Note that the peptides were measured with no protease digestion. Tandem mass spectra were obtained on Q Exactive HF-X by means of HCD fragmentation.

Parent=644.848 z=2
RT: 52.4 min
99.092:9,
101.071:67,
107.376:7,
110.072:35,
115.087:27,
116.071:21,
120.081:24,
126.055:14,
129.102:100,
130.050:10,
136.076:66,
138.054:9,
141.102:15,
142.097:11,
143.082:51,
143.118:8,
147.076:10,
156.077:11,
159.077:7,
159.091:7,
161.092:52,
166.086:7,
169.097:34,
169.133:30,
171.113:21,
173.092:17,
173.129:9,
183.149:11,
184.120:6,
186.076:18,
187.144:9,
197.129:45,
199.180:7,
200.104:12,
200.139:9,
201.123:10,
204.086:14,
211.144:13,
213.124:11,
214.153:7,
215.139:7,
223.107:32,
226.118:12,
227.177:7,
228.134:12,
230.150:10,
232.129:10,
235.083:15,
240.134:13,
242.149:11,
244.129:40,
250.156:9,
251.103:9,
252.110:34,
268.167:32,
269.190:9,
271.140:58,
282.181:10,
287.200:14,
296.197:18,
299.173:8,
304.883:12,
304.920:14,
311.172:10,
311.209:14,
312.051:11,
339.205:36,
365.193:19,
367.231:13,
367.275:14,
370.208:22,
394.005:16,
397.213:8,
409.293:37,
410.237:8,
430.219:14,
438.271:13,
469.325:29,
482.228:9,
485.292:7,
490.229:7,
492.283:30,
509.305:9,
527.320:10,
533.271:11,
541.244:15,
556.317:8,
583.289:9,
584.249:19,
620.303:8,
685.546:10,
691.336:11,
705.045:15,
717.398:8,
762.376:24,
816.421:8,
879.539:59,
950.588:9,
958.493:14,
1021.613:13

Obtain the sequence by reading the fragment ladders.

The precursor m/z of 644.848 at charge 2+ translates to a neutral mass of 1287.681 Da.

In the y series, reading runs from the C-terminus and begins at water plus a proton (19.018):
y2 161.092: +142.074 = perhaps A + A
y3 232.129: +71.037 = A
y? 527.320: +295.191 = residues not identified by this step
The last y ion falls 761.37 short of MH+, which corresponds to residues not identified by this step

b series, N-terminal residue first, counted from a proton (1.007):
b2 143.082: +142.075 = perhaps A + A
b3 271.140: +128.058 = Q
b4 370.208: +99.068 = V
b5 533.271: +163.063 = Y
b6 620.303: +87.032 = S
b7 691.336: +71.033 = A
b8 762.376: +71.040 = A
b10 958.493: +196.117 = a gap, perhaps P + V

From b 958.493, y 232.129 and the neutral mass: 99.07 = V

These steps get as far as <142.075>QVYSAA<196.117>VA<142.074>, leaving the gaps open.

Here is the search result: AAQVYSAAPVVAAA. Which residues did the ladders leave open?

- AA: calculated 142.074, observed 142.075
- PV: calculated 196.121, observed 196.117
- AA: calculated 142.074, observed 142.074
The peptide's calculated mass is 1287.682 Da.

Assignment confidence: high, 99%
Fragment ions: [(101.071, "immonium Q"), (136.076, "immonium Y"), (271.140, "b3"), (161.092, "y2"), (143.082, "b2"), (115.087, "a2"), (762.376, "b8"), (370.208, "b4"), (958.493, "b10"), (691.336, "b7"), (533.271, "b5"), (232.129, "y3"), (527.320, "y6"), (620.303, "b6")]